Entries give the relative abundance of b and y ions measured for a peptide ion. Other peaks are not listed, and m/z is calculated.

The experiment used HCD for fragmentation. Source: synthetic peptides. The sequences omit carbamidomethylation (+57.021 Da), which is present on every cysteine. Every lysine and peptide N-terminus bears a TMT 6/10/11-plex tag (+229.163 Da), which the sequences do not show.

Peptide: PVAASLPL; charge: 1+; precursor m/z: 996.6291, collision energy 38
229.15  8.0 = y2 | 426.29  49.0 = b2 | 497.33  50.0 = b3 | 568.37  61.0 = b4 |
655.40  100.0 = b5 | 768.48  10.0 = b6

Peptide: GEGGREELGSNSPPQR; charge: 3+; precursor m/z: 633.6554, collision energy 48
175.12  100.0 = y1 | 200.62  1.0 = y3(2+) | 249.15  5.0 = y4(2+) | 287.19  12.0 = b1 |
303.18  8.0 = y2 | 343.69  20.0 = b5(2+) | 400.23  33.0 = y3 | 408.21  10.0 = b6(2+) |
416.23  31.0 = b2 | 472.74  38.0 = b7(2+) | 473.26  27.0 = b3 | 497.28  74.0 = y4 |
530.28  27.0 = b4 | 557.79  28.0 = b9(2+) | 584.32  23.0 = y5 | 601.30  34.0 = b10(2+) |
658.33  63.0 = b11(2+) | 686.38  1.0 = b5 | 698.36  13.0 = y6 | 701.84  16.0 = b12(2+) |
742.37  9.0 = y14(2+) | 750.37  1.0 = b13(2+) | 785.39  11.0 = y7 | 842.41  37.0 = y8 |
862.92  3.0 = b15(2+) | 955.50  16.0 = y9 | 1084.54  7.0 = y10 | 1213.58  5.0 = y11

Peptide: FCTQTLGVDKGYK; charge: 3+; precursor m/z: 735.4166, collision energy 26
376.28  7.1 = y1 | 377.24  7.1 = b1 | 477.31  100.0 = y4(2+) | 534.83  7.1 = y5(2+) |
596.36  7.1 = y3 | 612.87  14.3 = y7(2+) | 719.94  7.1 = y9(2+) | 783.97  7.1 = y10(2+) |
804.94  14.3 = b10(2+) | 834.49  7.1 = y11(2+) | 914.51  21.4 = y12(2+) | 914.99  21.4 = b12(2+) |
1251.62  28.6 = b9

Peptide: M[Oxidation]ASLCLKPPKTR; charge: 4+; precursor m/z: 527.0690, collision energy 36
175.12  46.7 = y1 | 276.17  2.2 = y2 | 365.74  4.4 = y4(2+) | 377.21  8.9 = b1 |
395.60  4.4 = y6(3+) | 414.27  60.0 = y5(2+) | 433.30  4.4 = y7(3+) | 448.24  4.4 = b2 |
486.64  13.3 = y8(3+) | 524.33  24.4 = y9(3+) | 535.27  13.3 = b3 | 553.34  20.0 = y10(3+) |
577.02  100.0 = y11(3+) | 592.90  17.8 = y6(2+) | 610.70  2.2 = b10(3+) | 639.87  15.6 = b7(2+) |
644.39  13.3 = b11(3+) | 648.36  13.3 = b4 | 729.45  26.7 = y8(2+) | 730.48  17.8 = y4 |
786.00  8.9 = y9(2+) | 808.39  4.4 = b5 | 827.53  48.9 = y5 | 829.51  17.8 = y10(2+) |
865.03  35.5 = y11(2+) | 921.47  2.2 = b6

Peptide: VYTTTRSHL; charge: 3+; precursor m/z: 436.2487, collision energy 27
132.10  17.0 = y1 | 269.16  2.0 = y2 | 307.17  2.0 = y5(2+) | 329.24  9.0 = b1 |
356.19  2.0 = y3 | 357.70  3.0 = y6(2+) | 408.22  3.0 = y7(2+) | 476.28  7.0 = b6(2+) |
492.30  17.0 = b2 | 512.29  3.0 = y4 | 519.79  13.0 = b7(2+) | 588.32  100.0 = b8(2+) |
593.35  6.0 = b3 | 613.34  10.0 = y5 | 714.39  9.0 = y6 | 815.44  3.0 = y7 |
978.50  2.0 = y8

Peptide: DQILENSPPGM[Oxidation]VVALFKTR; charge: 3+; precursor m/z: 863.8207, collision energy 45
175.12  15.0 = y1 | 276.17  4.0 = y2 | 345.20  51.0 = b1 | 447.29  2.0 = y5(2+) |
473.26  100.0 = b2 | 482.81  2.0 = y6(2+) | 532.34  2.0 = y7(2+) | 581.88  3.0 = y8(2+) |
586.34  89.0 = b3 | 633.42  4.0 = y3 | 699.42  47.0 = b4 | 780.49  6.0 = y4 |
828.47  38.0 = b5 | 893.58  6.0 = y5 | 942.51  23.0 = b6 | 964.61  17.0 = y6 |
1002.56  3.0 = y16(2+) | 1029.54  9.0 = b7 | 1063.68  11.0 = y7 | 1162.75  7.0 = y8

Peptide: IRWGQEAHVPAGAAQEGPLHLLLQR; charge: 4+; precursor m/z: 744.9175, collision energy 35
175.12  14.7 = y1 | 303.18  4.2 = y2 | 343.25  2.1 = b1 | 390.25  10.5 = y6(2+) |
403.22  3.2 = b8(3+) | 416.26  8.4 = y3 | 436.25  4.2 = b9(3+) | 446.79  1.1 = y7(2+) |
492.28  4.2 = b11(3+) | 495.32  5.3 = y8(2+) | 500.28  6.3 = b6(2+) | 511.28  11.6 = b12(3+) |
523.83  11.6 = y9(2+) | 529.35  14.7 = y4 | 534.96  9.5 = b13(3+) | 535.80  15.8 = b7(2+) |
557.65  2.1 = y16(3+) | 558.64  3.2 = b14(3+) | 601.33  5.3 = b15(3+) | 604.33  100.0 = b8(2+) |
636.36  1.1 = y18(3+) | 642.43  21.1 = y5 | 652.38  4.2 = y11(2+) | 653.86  58.9 = b9(2+) |
663.35  5.3 = b17(3+) | 687.90  4.2 = y12(2+) | 695.70  2.1 = b18(3+) | 702.39  5.3 = b10(2+) |
723.41  10.5 = y13(2+) | 737.91  4.2 = b11(2+) | 751.93  5.3 = y14(2+) | 766.42  9.5 = b12(2+) |
779.08  3.2 = b20(3+) | 779.49  20.0 = y6 | 787.44  6.3 = y15(2+) | 801.94  13.7 = b13(2+) |
835.97  25.3 = y16(2+) | 837.46  16.8 = b14(2+) | 854.47  3.2 = b22(3+) | 885.50  3.2 = y17(2+) |
892.57  5.3 = y7 | 901.49  6.3 = b15(2+) | 966.01  5.3 = b16(2+) | 989.63  16.8 = y8 |
994.52  8.4 = b17(2+) | 999.56  6.3 = b6 | 1046.65  28.4 = y9 | 1070.59  13.7 = b7 |
1175.69  17.9 = y10 | 1207.65  7.4 = b8 | 1303.75  9.5 = y11 | 1306.72  11.6 = b9 |
1374.79  4.2 = y12